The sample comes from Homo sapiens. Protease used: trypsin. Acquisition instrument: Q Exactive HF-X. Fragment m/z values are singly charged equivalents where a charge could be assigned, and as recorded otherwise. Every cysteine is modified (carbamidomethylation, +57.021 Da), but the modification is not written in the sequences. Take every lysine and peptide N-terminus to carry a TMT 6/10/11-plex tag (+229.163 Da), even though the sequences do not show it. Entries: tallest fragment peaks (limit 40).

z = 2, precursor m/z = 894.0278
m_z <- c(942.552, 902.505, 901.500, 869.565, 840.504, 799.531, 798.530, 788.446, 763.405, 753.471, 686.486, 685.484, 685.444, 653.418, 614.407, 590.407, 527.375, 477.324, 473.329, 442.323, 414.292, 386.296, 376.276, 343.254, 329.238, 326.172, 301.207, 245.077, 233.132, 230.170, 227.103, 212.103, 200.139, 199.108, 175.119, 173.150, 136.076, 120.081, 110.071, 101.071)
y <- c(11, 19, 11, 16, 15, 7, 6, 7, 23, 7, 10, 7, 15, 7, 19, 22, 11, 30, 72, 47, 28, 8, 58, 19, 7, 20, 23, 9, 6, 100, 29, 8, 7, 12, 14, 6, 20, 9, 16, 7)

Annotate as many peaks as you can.
376.276 [y1 +K]; 473.329 [y2 +P]; 301.207 [b1 +A]; 414.292 [b2 +I]; 527.375 [b3 +L]; 614.407 [b4 +S]; 685.444 [b5 +A]; 798.530 [b6 +I]; 869.565 [b7 +A]; 386.296 [a2]; 230.170 [tag ion]; 799.531 [b6 iso1]

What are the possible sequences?
AILSAIAAMNEPK - 0.99

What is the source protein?
Heterochromatin protein 1-binding protein 3 (HP1BP3, Q5SSJ5), residues 345 to 357.

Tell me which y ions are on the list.
y1 and y2.

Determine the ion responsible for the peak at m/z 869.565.
m/z: 869.565 | Ion: b7 | Description: the first 7 residues (AILSAIA), charge 1+

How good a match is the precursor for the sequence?
The error is -1.0 ppm relative to the theoretical m/z of 894.0287.